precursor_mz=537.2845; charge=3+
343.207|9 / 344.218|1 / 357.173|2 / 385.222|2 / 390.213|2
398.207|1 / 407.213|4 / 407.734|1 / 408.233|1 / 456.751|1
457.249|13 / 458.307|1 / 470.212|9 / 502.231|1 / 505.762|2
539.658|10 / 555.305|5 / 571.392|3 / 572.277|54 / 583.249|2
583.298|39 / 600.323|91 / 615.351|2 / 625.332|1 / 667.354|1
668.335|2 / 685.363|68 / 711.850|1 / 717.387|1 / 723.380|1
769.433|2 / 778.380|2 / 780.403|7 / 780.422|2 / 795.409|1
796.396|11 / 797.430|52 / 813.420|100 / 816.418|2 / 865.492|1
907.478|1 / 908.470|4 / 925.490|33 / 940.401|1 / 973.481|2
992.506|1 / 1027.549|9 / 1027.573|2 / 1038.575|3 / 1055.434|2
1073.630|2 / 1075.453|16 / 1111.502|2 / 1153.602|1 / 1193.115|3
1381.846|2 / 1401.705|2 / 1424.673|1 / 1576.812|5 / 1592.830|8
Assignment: HAFNLK[hydroxyisobutyryl]QLDNPAR (0.90)
PTMs: hydroxyisobutyrylation on K6
Formula: C71H112N22O21
Calculated mass: 1608.8372 Da
Precursor mass error: -3.5 ppm
Matched intensity: 71%
Cleavages seen: 7 of 12
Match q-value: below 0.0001
Source protein: Ubiquitin carboxyl-terminal hydrolase 5 (Usp5, P56399)
Residues: 179-191
Residues the ladder does not order: H1-N4, P11-R13
Annotated peaks:
- y(3), 343.207
- b(6)-H2O²⁺, 390.213
- y(7)-H2O²⁺, 398.207
- y(7)²⁺, 407.213
- y(4), 457.249
- b(4), 470.212
- y(8)-NH3²⁺, 505.762
- a(5), 555.305
- y(5), 572.277
- b(5), 583.298
- y(6)-H2O, 667.354
- y(6)-NH3, 668.335
- y(6), 685.363
- a(6), 769.433
- b(6)-NH3, 780.403
- y(7)-H2O, 795.409
- y(7)-NH3, 796.396
- b(6), 797.430
- y(7), 813.420
- b(7)-H2O, 907.478
- b(7)-NH3, 908.470
- b(7), 925.490
- y(8), 1027.549
- b(8), 1038.575
- b(9), 1153.602

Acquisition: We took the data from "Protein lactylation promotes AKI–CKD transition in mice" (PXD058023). Source species: Mus musculus. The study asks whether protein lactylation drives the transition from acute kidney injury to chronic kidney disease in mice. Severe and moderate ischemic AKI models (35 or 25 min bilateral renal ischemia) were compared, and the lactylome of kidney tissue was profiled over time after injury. Experimental condition: material: kidney. Proteolytic enzyme: trypsin. Data were collected on timsTOF Pro. Fragment m/z values are singly charged equivalents where a charge could be assigned, and as recorded otherwise.